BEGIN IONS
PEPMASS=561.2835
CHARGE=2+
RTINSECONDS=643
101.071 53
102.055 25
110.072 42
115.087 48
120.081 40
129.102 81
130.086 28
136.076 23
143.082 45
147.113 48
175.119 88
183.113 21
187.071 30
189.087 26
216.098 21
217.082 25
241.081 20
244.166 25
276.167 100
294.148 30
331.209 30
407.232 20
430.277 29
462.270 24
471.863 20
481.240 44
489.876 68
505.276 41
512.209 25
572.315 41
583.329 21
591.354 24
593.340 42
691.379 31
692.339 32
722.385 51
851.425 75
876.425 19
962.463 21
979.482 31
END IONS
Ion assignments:
| m/z | ion |
|---|---|
| 175.119 | y1 |
| 331.209 | y2 |
| 430.277 | y3 |
| 593.340 | y4 |
| 722.385 | y5 |
| 851.425 | y6 |
| 979.482 | y7 |
| 143.082 | b2 |
| 962.463 | y7-NH3 |
| 481.240 | y7-H2O²⁺ |
| 115.087 | a2 |
| 101.071 | imm. Q |
| 102.055 | imm. E |
| 136.076 | imm. Y |
Candidate: AAQEEYVK(fo)R [90%]
Theoretical neutral mass: 1120.5513 Da
Error: +1.0 ppm
Explained intensity: 40%
Cleavages seen: 7 of 8
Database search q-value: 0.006
Species: Homo sapiens

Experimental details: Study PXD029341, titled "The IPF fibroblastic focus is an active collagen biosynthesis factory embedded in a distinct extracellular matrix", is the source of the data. The sample originates from Homo sapiens. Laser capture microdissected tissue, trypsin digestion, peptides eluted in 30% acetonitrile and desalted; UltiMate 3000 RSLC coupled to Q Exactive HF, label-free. Recorded for this sample: material: lung tissue, laser capture microdissected; clinical group: non-fibrotic control. The digestion used trypsin. Recorded with HCD fragmentation (instrument: Q Exactive HF).